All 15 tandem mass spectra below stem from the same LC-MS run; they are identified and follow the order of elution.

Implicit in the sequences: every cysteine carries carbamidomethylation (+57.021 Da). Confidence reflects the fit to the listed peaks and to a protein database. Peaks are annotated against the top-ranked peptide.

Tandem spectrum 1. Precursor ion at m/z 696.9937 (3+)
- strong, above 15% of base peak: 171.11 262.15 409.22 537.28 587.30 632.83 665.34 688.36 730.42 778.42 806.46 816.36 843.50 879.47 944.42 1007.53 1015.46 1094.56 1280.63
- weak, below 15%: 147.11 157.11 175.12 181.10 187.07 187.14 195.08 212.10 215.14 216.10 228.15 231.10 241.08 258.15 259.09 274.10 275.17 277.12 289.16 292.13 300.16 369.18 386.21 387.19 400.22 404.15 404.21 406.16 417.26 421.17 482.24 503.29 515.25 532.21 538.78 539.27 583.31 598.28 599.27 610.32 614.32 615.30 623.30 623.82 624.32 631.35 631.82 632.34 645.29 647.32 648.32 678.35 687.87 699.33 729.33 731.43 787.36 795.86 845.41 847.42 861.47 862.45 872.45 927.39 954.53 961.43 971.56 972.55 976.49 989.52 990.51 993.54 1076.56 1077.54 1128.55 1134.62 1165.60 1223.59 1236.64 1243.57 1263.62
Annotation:
175.12,y1+ +R
262.15,y2+ +S
729.33,y6+
816.36,y7+ +S
944.42,y8+ +Q
1015.46,y9+ +A
1128.55,y10+ +L
1243.57,y11+ +D
795.86,y14++ +EAF
845.41,y15++ +V
212.10,b2+ +NP
699.33,b7+
961.43,b9+ +FD
157.11,y1-H2O+
927.39,y8-NH3+
787.36,y14-NH3++
195.08,b2-NH3+
Matches:
1. NPSTVEAFDLAQSNSEHSR (90%)
Elemental formula: C86H133N27O34 | Explained intensity: 13% | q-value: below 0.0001 | Order not fixed by the main ion series: N1-P2, S3-T4, E6-A7, N14-H17
Further peaks fit a co-eluting peptide: RAPFDLFENRK, 2+, precursor 696.88. Ions: y1+ 147.11, b2+ 228.15, y3+ 417.26, b5+ 587.30, y6+ 806.46, b8+ 976.49, y10+ 1236.64

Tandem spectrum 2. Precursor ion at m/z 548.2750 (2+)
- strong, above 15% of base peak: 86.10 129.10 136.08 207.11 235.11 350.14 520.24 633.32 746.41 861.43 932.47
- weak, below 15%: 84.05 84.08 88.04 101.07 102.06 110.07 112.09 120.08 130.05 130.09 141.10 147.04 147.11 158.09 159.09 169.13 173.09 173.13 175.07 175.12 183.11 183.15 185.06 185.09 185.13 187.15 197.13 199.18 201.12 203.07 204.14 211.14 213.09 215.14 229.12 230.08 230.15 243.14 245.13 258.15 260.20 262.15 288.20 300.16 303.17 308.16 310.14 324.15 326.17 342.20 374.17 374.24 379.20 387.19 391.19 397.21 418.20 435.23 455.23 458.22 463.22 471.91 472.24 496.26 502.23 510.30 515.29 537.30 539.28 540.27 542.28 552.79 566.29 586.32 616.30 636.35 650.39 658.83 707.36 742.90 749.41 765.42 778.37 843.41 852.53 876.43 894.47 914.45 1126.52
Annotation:
175.12,y1+ +R
262.15,y2+ +S
391.19,y3+ +E
520.24,y4+ +E
633.32,y5+ +L
746.41,y6+ +L
861.43,y7+ +D
932.47,y8+ +A
235.11,b2+ +YA
350.14,b3+ +D
463.22,b4+ +L
158.09,y1-NH3+
245.13,y2-NH3+
374.17,y3-NH3+
502.23,y4-H2O+
616.30,y5-NH3+
308.16,y5-H2O++
458.22,y8-NH3++
207.11,a2+
435.23,a4+
201.12,int. DL-CO
215.14,int. LE-CO
229.12,int. DL
243.14,int. LE
300.16,int. ADL
342.20,int. DLL
84.05,imm. E-H2O
86.10,imm. L/I
88.04,imm. D
102.06,imm. E
112.09,imm. R-NH3
136.08,imm. Y
Matches:
1. YADLLEESR (99%)
Elemental formula: C47H74N12O18 | Explained intensity: 71% | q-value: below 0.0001 | Order not fixed by the main ion series: none

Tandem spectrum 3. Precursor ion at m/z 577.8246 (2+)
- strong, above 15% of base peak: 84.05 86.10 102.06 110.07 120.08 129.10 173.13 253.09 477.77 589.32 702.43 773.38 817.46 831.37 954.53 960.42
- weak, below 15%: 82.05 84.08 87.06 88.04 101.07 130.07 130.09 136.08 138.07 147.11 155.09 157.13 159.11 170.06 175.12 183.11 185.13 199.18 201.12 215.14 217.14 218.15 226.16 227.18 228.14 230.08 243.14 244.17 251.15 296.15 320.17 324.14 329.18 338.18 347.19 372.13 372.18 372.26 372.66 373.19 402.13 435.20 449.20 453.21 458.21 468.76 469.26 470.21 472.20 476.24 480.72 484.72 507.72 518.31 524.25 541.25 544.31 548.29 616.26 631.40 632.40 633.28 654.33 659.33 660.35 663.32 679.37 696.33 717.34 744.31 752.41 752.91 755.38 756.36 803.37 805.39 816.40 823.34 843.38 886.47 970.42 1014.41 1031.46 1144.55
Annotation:
175.12,y1+ +R
518.31,y4+ +MIV
631.40,y5+ +I
702.43,y6+ +A
817.46,y7+ +D
954.53,y8+ +H
477.77,y8++
201.12,b2+ +SL
338.18,b3+ +H
453.21,b4+ +D
524.25,b5+ +A
468.76,y8-H2O++
183.11,b2-H2O+
320.17,b3-H2O+
435.20,b4-H2O+
173.13,a2+
157.13,int. AI-CO
185.13,int. AI
251.15,int. LH
253.09,int. HD
86.10,imm. L/I
88.04,imm. D
110.07,imm. H
469.26,y8-H2O++ isotope
Matches:
1. SLHDAIMIVR (99%)
Elemental formula: C50H87N15O14S | Explained intensity: 48% | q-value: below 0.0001 | Order not fixed by the main ion series: S1-L2, M7-V9

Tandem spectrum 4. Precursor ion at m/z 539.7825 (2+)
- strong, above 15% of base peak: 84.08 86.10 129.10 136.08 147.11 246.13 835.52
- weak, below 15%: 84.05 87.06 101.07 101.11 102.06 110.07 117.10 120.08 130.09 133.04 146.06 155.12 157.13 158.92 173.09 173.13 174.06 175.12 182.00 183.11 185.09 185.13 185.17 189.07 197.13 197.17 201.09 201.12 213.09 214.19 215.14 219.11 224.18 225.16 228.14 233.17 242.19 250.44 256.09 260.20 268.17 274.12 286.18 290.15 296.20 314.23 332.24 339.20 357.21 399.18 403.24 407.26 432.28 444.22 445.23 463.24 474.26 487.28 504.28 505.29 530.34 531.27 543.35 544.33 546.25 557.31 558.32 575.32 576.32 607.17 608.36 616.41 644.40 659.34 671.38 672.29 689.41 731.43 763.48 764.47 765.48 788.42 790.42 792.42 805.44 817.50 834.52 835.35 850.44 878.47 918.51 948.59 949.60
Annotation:
147.11,y1+ +K
260.20,y2+ +L
407.26,y3+ +F
544.33,y4+ +H
805.44,y6+ +FN
918.51,y7+ +L
274.12,b2+ +CL
672.29,b5+ +FNH
129.10,y1-H2O+
130.09,y1-NH3+
242.19,y2-H2O+
788.42,y6-NH3+
133.04,a1+
246.13,a2+
531.27,prec-NH3++
399.18,int. FNH
546.25,int. FNHF
84.08,imm. K-NH3
86.10,imm. L/I
87.06,imm. N
101.11,imm. K
110.07,imm. H
120.08,imm. F
Matches:
1. CLFNHFLK (99%)
Elemental formula: C51H75N13O11S | Explained intensity: 55% | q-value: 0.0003 | Order not fixed by the main ion series: F3-N4

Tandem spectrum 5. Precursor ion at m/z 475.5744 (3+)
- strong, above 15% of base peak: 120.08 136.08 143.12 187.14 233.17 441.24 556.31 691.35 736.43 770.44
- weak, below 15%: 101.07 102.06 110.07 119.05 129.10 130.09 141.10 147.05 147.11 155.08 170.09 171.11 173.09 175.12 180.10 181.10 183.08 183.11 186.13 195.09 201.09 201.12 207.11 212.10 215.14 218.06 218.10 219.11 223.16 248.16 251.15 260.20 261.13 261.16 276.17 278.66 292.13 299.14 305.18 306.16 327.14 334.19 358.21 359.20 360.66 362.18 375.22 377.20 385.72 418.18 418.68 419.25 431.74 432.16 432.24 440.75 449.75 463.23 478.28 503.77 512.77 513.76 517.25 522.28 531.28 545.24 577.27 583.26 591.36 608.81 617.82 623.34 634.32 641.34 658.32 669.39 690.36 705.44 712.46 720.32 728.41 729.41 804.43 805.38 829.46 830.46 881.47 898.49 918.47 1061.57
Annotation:
175.12,y1+ +R
306.16,y2+ +M
419.25,y3+ +L
556.31,y4+ +H
278.66,y4++
669.39,y5+ +L
770.44,y6+ +T
385.72,y6++
898.49,y7+ +Q
449.75,y7++
1061.57,y8+ +Y
531.28,y8++
201.09,b2+ +EA
881.47,y7-NH3+
440.75,y7-H2O++
441.24,y7-NH3++
183.08,b2-H2O+
102.06,a1+
173.09,a2+
101.07,imm. Q
110.07,imm. H
136.08,imm. Y
Matches:
1. EAYYQTLHLMR (99%)
Elemental formula: C64H97N17O18S | Explained intensity: 38% | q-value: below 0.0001 | Order not fixed by the main ion series: E1-A2

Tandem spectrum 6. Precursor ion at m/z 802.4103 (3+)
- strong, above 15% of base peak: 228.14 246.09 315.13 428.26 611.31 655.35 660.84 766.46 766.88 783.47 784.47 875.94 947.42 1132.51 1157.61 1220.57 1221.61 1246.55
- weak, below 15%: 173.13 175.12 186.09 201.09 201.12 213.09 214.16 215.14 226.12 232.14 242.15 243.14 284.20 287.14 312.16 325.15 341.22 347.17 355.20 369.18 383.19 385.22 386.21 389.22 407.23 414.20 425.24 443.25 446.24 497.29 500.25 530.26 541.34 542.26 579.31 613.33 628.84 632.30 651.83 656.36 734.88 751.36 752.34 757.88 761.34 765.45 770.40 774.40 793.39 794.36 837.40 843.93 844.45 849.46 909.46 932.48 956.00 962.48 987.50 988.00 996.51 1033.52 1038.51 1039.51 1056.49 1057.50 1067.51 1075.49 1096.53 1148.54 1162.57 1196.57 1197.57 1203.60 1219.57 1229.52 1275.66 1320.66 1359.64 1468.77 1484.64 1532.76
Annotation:
385.22,y3+ +HTK
500.25,y4+ +D
613.33,y5+ +I
849.46,y7+ +HV
996.51,y8+ +M[Oxidation]
1221.61,y10+ +PQ
611.31,y10++
660.84,y11++ +V
1532.76,y13+ +PD
766.88,y13++
875.94,y15++ +FA
932.48,y16++ +I
186.09,b3+ +GGA
315.13,b4+ +E
414.20,b5+ +V
542.26,b6+ +Q
655.35,b7+ +I
1157.61,y10-CH4SO+
1203.60,y10-H2O+
579.31,y10-CH4SO++
628.84,y11-CH4SO++
651.83,y11-H2O++
1468.77,y13-CH4SO+
734.88,y13-CH4SO++
757.88,y13-H2O++
793.39,y14-H2O++
843.93,y15-CH4SO++
987.50,y17-H2O++
988.00,y17-NH3++
287.14,a4+
386.21,a5+
312.16,int. PDV
341.22,int. VQI
383.19,int. APDV
389.22,int. QIF
Matches:
1. GGAEVQIFAPDVPQM[Oxidation]HVIDHTK (99%)
Elemental formula: C106H165N29O33S | Explained intensity: 39% | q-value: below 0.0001 | Order not fixed by the main ion series: G1-A3, F8-A9, P10-D11, P13-Q14, H16-V17, H20-K22
Further peaks fit a co-eluting peptide: TVQIEASTVEIEER, 2+, precursor 802.42. Ions: y1+ 175.12, b2+ 201.12, y6+ 774.40, y8+ 962.48, y9+ 1033.52, y10+ 1162.57

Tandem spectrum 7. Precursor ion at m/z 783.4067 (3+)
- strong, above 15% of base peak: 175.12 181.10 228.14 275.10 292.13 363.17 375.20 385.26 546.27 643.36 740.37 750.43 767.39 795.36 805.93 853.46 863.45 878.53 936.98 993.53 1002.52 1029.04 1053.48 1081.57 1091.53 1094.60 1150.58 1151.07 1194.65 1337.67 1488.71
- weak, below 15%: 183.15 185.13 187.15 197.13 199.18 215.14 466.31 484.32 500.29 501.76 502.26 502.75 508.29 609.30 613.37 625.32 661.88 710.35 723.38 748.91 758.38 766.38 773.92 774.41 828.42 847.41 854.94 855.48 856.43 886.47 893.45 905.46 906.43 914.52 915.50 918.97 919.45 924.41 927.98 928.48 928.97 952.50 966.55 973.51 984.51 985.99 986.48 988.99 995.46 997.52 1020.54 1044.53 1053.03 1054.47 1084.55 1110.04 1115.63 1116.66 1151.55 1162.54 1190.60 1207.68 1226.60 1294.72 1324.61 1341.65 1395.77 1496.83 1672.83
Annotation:
175.12,y1+ +R
385.26,y3+ +PI
500.29,y4+ +D
613.37,y5+ +L
750.43,y6+ +H
878.53,y7+ +K
1094.60,y9+ +TD
1207.68,y10+ +L
1294.72,y11+ +S
1395.77,y12+ +T
1496.83,y13+ +T
748.91,y13++
805.93,y14++ +N
863.45,y15++ +D
936.98,y16++ +F
993.53,y17++ +I
1029.04,y18++ +A
292.13,b2+ +YQ
363.17,b3+ +A
854.94,y15-NH3++
927.98,y16-H2O++
928.48,y16-NH3++
984.51,y17-H2O++
1020.54,y18-NH3++
1084.55,y19-NH3++
275.10,b2-NH3+
Matches:
1. YQAIFDNTTSLTDKHLDPIR (99%)
Elemental formula: C104H162N28O34 | Explained intensity: 39% | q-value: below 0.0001 | Order not fixed by the main ion series: Y1-Q2, T12-D13, P18-I19
Further peaks fit a co-eluting peptide: ELKIDIIPNPQER, 2+, precursor 782.94. Ions: b4+ 484.32, y6+ 740.37, y7+ 853.46, y8+ 966.55, y9+ 1081.57, y10+ 1194.65

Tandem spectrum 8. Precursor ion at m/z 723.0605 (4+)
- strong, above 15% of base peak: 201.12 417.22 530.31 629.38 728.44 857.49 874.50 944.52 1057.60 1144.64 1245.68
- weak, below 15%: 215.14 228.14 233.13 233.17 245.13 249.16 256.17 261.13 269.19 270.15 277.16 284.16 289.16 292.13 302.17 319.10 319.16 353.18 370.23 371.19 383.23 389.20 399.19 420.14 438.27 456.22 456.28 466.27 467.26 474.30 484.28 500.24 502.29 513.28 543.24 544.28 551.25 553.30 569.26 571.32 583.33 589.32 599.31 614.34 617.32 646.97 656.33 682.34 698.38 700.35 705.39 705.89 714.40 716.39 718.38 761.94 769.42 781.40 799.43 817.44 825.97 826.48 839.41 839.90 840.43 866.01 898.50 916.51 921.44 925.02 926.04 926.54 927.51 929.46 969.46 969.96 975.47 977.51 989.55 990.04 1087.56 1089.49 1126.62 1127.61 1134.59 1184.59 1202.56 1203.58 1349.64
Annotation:
319.16,y3+ +GDK
456.22,y4+ +H
543.24,y5+ +S
656.33,y6+ +L
769.42,y7+ +I
929.46,y8+ +C
1089.49,y9+ +C
1202.56,y10+ +I
1349.64,y11+ +F
926.04,y22+++
277.16,b2+ +IY
249.16,a2+
Matches:
1. IYQLM[Oxidation]DHSNM[Oxidation]DCFICCILSHGDK (90%)
Elemental formula: C120H185N33O40S5 | Explained intensity: 6% | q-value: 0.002 | Order not fixed by the main ion series: Q3-C12, G21-K23

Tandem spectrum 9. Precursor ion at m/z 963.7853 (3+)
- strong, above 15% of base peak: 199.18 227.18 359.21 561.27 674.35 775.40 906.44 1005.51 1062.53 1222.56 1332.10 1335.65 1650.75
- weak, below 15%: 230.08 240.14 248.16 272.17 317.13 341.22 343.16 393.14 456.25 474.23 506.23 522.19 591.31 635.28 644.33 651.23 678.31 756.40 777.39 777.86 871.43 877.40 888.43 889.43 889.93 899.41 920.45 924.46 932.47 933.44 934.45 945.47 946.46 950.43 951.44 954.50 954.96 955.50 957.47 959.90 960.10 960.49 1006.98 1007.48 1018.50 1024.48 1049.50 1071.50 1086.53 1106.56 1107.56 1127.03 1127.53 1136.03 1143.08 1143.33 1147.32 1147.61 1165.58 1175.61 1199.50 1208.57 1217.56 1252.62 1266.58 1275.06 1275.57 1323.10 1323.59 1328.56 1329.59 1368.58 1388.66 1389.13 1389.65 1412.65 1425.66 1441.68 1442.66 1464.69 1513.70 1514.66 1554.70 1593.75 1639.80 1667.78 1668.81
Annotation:
272.17,y2+ +PR
359.21,y3+ +S
474.23,y4+ +D
561.27,y5+ +S
674.35,y6+ +I
775.40,y7+ +T
906.44,y8+ +M
1005.51,y9+ +V
1062.53,y10+ +G
1222.56,y11+ +C
1335.65,y12+ +L
1464.69,y13+ +E
1593.75,y14+ +E
1650.75,y15+ +G
889.93,y16++ +K
933.44,y17++ +S
1006.98,y18++ +F
1071.50,y19++ +E
1136.03,y20++ +E
1217.56,y21++ +Y
1275.06,y22++ +D
1332.10,y23++ +N
227.18,b2+ +II
341.22,b3+ +N
456.25,b4+ +D
877.40,b7+ +YEE
1425.66,b12+
1554.70,b13+ +E
777.86,b13++
1667.78,b14+ +L
1208.57,b21++
888.43,y8-H2O+
889.43,y8-NH3+
1127.03,y20-H2O++
1323.10,y23-H2O++
1323.59,y23-NH3++
199.18,a2+
1639.80,a14+
230.08,int. ND
317.13,int. CGV
343.16,int. IND
393.14,int. NDY
506.23,int. INDY
522.19,int. NDYE
1007.48,y18++ isotope
1127.53,y20-H2O++ isotope
1275.57,y22++ isotope
Matches:
1. IINDYEEFSKGEELCGVMTISDSPR (99%)
Elemental formula: C123H193N31O45S2 | Explained intensity: 73% | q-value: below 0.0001 | Order not fixed by the main ion series: P24-R25

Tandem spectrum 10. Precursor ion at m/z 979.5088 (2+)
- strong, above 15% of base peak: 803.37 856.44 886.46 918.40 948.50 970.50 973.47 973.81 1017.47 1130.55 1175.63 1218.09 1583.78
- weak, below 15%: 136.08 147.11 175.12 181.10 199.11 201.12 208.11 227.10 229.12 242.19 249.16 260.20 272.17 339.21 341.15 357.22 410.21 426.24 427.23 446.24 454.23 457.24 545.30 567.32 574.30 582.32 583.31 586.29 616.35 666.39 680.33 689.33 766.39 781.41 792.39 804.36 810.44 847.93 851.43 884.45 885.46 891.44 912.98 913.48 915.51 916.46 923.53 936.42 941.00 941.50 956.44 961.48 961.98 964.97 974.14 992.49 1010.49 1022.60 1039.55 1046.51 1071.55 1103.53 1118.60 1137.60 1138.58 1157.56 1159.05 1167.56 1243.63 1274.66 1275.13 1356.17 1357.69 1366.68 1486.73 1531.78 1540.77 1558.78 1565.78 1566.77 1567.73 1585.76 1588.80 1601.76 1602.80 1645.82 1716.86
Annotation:
175.12,y1+ +R
272.17,y2+ +P
851.43,y7+
948.50,y8+ +P
1118.60,y10+ +GL
1175.63,y11+ +G
1531.78,y14+ +PCV
766.39,y14++
1588.80,y15+ +G
1645.82,y16+ +G
1716.86,y17+ +A
427.23,b5+
574.30,y5-NH3+
410.21,b5-NH3+
992.49,b11-H2O+
970.50,prec-H2O++
136.08,imm. Y
Matches:
1. QLAGGPCVGGLPPYATFPR (99%)
Elemental formula: C89H136N24O24S | Explained intensity: 20% | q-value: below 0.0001 | Order not fixed by the main ion series: Q1-L2, P6-V8, G10-L11, P13-F17

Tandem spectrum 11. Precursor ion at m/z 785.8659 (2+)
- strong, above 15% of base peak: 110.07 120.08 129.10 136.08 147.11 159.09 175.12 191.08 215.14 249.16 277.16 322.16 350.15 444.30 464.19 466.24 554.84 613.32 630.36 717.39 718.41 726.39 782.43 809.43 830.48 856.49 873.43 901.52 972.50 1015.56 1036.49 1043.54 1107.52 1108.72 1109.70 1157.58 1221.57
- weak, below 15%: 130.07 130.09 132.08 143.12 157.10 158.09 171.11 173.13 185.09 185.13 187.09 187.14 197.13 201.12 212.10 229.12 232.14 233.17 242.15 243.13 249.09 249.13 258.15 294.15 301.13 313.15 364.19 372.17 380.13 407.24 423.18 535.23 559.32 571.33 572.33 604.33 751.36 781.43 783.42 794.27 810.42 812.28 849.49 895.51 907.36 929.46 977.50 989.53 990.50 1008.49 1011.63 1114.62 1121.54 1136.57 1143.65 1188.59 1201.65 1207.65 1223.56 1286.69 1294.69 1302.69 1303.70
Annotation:
175.12,y1+ +R
466.24,y3+ +YQ
613.32,y4+ +F
726.39,y5+ +L
873.43,y6+ +M[Oxidation]
1036.49,y7+ +Y
1107.52,y8+ +A
1221.57,y9+ +N
350.15,b2+ +YW
464.19,b3+ +N
535.23,b4+ +A
158.09,y1-NH3+
809.43,y6-CH4SO+
972.50,y7-CH4SO+
1043.54,y8-CH4SO+
1157.58,y9-CH4SO+
322.16,a2+
120.08,imm. F
136.08,imm. Y
159.09,imm. W
Matches:
1. YWNAYM[Oxidation]LFYQR (99%)
Elemental formula: C76H99N17O18S | Explained intensity: 37% | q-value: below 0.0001 | Order not fixed by the main ion series: Y1-W2, Y9-Q10

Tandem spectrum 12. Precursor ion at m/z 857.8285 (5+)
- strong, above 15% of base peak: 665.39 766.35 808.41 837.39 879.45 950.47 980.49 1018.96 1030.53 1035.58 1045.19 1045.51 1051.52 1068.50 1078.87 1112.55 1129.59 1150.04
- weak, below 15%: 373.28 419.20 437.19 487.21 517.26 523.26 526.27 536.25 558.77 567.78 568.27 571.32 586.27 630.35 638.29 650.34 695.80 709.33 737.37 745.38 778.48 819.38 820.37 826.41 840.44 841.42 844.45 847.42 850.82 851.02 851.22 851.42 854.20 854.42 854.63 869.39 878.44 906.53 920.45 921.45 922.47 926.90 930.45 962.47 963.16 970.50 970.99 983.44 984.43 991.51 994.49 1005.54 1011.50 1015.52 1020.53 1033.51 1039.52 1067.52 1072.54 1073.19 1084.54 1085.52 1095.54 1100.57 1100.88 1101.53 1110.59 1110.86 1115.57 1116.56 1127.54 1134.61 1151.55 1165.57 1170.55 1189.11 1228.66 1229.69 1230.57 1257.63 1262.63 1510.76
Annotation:
373.28,y3+ +ILK
665.39,y5+ +YE
778.48,y6+ +I
906.53,y7+ +Q
1035.58,y8+ +E
1510.76,y12+
930.45,y15++ +PHD
994.49,y16++ +K
1115.57,y18++ +EI
1189.11,y19++ +F
1257.63,y20++ +H
962.47,y23+++ +EEL
1011.50,y24+++ +F
1045.19,y25+++ +T
1078.87,y26+++ +T
1112.55,y27+++ +T
523.26,b5+
638.29,b6+ +D
709.33,b7+ +A
766.35,b8+ +G
837.39,b9+ +A
419.20,b9++
950.47,b10+ +L
1051.52,b11+ +T
526.27,b11++
921.45,y15-H2O++
819.38,b9-H2O+
820.37,b9-NH3+
1033.51,b11-H2O+
517.26,b11-H2O++
567.78,b12-H2O++
568.27,b12-NH3++
854.42,prec-NH3^5
854.63,prec-NH3^5 isotope
Matches:
1. NGTHLDAGALTTTFEELHFEIKPHDDCTVEQIYEILK (99%)
Elemental formula: C190H290N48O63S | Explained intensity: 44% | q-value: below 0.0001 | Order not fixed by the main ion series: N1-L5, E15-L17, E20-I21, P23-D25, D26-V29, Y33-E34, I35-K37

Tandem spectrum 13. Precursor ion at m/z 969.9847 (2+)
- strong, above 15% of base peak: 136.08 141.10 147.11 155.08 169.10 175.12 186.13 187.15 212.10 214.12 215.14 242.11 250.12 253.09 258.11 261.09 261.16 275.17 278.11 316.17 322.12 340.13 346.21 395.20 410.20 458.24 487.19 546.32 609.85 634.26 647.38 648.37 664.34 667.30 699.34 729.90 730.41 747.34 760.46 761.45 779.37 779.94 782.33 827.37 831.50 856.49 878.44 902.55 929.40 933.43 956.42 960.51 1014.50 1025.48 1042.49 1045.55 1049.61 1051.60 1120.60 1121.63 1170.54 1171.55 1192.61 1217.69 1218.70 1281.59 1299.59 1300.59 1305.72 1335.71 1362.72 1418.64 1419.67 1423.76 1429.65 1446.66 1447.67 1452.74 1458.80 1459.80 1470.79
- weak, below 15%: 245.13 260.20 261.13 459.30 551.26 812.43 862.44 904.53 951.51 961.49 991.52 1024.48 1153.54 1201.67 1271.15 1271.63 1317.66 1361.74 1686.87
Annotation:
147.11,y1+ +K
260.20,y2+ +I
1192.61,y10+
1305.72,y11+ +I
1452.74,y12+ +F
1686.87,y14+ +SF
253.09,b2+ +DH
340.13,b3+ +S
487.19,b4+ +F
634.26,b5+ +F
747.34,b6+ +I
322.12,b3-H2O+
136.08,imm. Y
Matches:
1. DHSFFIPDIEYLSDIK (90%)
Elemental formula: C91H131N19O28 | Explained intensity: 14% | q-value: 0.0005 | Order not fixed by the main ion series: D1-H2, P7-D14
Further peaks fit a co-eluting peptide: TLEEGHDFIQEFPGSPAFAALTSIAQK, 3+, precursor 968.82. Ions: b2+ 215.14, y2+ 275.17, y3+ 346.21, y5+ 546.32, y7+ 760.46, b7+ 782.33, y8+ 831.50, b8+ 929.40, b9+ 1042.49, b10+ 1170.54, y12+ 1217.69, b11+ 1299.59, y14+ 1361.74, b12+ 1446.66, y15+ 1458.80

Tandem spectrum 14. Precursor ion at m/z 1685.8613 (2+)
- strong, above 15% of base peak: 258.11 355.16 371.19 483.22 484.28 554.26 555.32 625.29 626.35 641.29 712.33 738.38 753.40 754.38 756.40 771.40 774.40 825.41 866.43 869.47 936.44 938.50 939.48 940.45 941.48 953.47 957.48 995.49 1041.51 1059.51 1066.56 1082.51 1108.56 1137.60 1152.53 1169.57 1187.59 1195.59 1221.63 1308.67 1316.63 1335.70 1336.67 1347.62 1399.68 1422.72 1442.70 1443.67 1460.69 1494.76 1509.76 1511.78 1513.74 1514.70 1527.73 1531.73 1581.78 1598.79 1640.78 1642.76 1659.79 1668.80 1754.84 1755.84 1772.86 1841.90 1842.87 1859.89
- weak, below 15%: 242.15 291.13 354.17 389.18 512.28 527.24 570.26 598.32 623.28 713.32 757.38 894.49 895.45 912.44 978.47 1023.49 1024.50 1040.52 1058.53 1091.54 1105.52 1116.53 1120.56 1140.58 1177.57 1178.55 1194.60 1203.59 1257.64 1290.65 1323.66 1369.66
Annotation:
291.13,y3+ +NSA
774.40,y7+
1511.78,y14+
1598.79,y15+ +S
771.40,b8+
957.48,b9+ +W
1058.53,b10+ +T
1347.62,b12+ +EC
1460.69,b13+ +I
1531.73,b14+ +A
1659.79,b15+ +Q
1772.86,b16+ +L
1859.89,b17+ +S
756.40,y7-H2O+
757.38,y7-NH3+
869.47,y8-H2O+
1140.58,y11-NH3+
1494.76,y14-NH3+
1581.78,y15-NH3+
527.24,b5-NH3+
641.29,b7-NH3+
753.40,b8-H2O+
754.38,b8-NH3+
939.48,b9-H2O+
940.45,b9-NH3+
1040.52,b10-H2O+
1041.51,b10-NH3+
1169.57,b11-H2O+
1442.70,b13-H2O+
1443.67,b13-NH3+
1513.74,b14-H2O+
1514.70,b14-NH3+
1642.76,b15-NH3+
1754.84,b16-H2O+
1755.84,b16-NH3+
1841.90,b17-H2O+
1842.87,b17-NH3+
242.15,int. QL
258.11,int. EQ
355.16,int. PEQ
371.19,int. IQE
483.22,int. PEQQ
484.28,int. IQEL
554.26,int. PEQQA
625.29,int. PEQQAA
Matches:
1. QVQTSGGLWTECIAQLSPEQQAAIQELLNSA (90%)
Elemental formula: C144H232N40O51S | Explained intensity: 55% | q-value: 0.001 | Order not fixed by the main ion series: Q1-L8, E11-C12, P18-I24, Q25-L28, N29-A31

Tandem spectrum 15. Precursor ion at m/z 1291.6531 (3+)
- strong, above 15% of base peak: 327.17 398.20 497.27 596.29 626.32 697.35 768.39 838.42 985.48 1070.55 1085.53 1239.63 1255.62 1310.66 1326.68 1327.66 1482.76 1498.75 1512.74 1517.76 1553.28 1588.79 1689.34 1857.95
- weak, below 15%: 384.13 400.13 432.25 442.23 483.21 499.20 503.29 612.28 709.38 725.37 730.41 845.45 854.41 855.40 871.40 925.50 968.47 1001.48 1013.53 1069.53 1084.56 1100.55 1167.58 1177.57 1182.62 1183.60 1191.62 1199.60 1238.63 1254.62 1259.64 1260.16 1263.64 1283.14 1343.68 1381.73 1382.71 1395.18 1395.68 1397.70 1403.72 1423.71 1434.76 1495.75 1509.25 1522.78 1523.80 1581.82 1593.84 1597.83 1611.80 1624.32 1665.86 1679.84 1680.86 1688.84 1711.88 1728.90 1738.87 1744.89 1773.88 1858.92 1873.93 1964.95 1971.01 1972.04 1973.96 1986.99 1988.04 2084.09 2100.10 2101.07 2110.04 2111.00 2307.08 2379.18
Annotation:
432.25,y4+
503.29,y5+ +A
730.41,y7+ +QV
845.45,y8+ +D
1013.53,y10+ +PA
1070.55,y11+ +G
1199.60,y12+ +E
1327.66,y13+ +Q
1512.74,y15+ +GQ
1611.80,y16+ +V
1857.95,y18+ +FV
2110.04,y20+ +HD
2379.18,y23+ +GLV
1283.14,y24++ +W
1403.72,y27++ +GAL
1517.76,y29++ +PM
1553.28,y30++ +A
1588.79,y31++ +A
1624.32,y32++ +A
1688.84,y33++ +E
1773.88,y35++ +AV
327.17,b4+
398.20,b5+ +A
497.27,b6+ +V
626.32,b7+ +E
697.35,b8+ +A
768.39,b9+ +A
1395.18,y27-NH3++
1509.25,y29-NH3++
1679.84,y33-H2O++
1177.57,b14-H2O+
1395.68,y27-NH3++ isotope
1689.34,y33++ isotope
Matches:
1. [Acetyl]-AAAAAVEAAAPMGALWGLVHDFVVGQQEGPADQVAADVK (99%)
Elemental formula: C172H266N46O54S | Explained intensity: 53% | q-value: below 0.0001 | Order not fixed by the main ion series: A1-A4, P11-M12, G13-L15, G17-V19, H20-D21, F22-V23, G25-Q26, P30-A31, Q33-V34, A36-K39

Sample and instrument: This one is from Homo sapiens. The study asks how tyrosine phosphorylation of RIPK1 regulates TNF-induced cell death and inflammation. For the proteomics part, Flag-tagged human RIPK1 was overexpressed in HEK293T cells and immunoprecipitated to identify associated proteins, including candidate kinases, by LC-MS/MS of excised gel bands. Experimental condition: strain: HEK293T; material: cells; genotype: overexpression of Flag-tagged human RIPK1; treatment: anti-Flag pull-down of Flag-RIPK1; extract: anti-Flag immunoprecipitate, in-gel tryptic digest. Digestion: trypsin. The instrument in this experiment was Orbitrap Fusion; ions were fragmented by HCD.